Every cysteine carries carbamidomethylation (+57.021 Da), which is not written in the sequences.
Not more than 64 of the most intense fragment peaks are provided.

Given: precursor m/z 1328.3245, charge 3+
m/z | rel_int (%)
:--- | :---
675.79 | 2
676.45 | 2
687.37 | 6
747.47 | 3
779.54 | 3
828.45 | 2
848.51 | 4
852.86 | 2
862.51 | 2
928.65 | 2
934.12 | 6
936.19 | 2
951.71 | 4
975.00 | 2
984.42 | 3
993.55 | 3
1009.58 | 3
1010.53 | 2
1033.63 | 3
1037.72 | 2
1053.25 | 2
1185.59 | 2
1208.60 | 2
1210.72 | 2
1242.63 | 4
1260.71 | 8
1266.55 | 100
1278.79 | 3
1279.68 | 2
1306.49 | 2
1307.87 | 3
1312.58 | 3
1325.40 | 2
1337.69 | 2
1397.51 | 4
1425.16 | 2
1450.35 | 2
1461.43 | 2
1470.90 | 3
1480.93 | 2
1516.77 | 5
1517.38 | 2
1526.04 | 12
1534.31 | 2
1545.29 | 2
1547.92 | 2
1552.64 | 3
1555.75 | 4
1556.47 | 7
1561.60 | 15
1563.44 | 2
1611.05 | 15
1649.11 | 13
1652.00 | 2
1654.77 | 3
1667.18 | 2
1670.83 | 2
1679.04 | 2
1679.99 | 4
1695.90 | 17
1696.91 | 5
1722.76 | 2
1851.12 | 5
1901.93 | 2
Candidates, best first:
  SVPPSASHVAPTETFTYEWTVPKEVGPTNADPVCLAK, fairly high
PTMs: only the fixed ones; Elemental formula: C179H272N44O57S; Calculated monoisotopic mass: 3981.9459 Da; Bonds covered: 12 of 36; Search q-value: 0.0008; Source protein: Ceruloplasmin (CP, P00450); Measured neutral mass: 3981.952 Da
Annotated peaks: {"y6": 687.37, "y11": 1185.59, "y14 +EVG": 1470.90, "y16 +PK": 1695.90, "y16++": 848.51, "y27++": 1526.04, "y28++ +A": 1561.60, "y29++ +V": 1611.05, "y31++ +SH": 1722.76, "y35+++": 1266.55, "b9": 862.51, "b13": 1260.71, "b18": 1901.93, "b29++": 1555.75, "b31++ +AD": 1649.11, "y16 isotope": 1696.91}

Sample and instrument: Sample origin: Homo sapiens. Digestion enzyme: trypsin. These are CID spectra acquired on LTQ Orbitrap Elite. The fragment scans are low resolution (about ±0.5 m/z).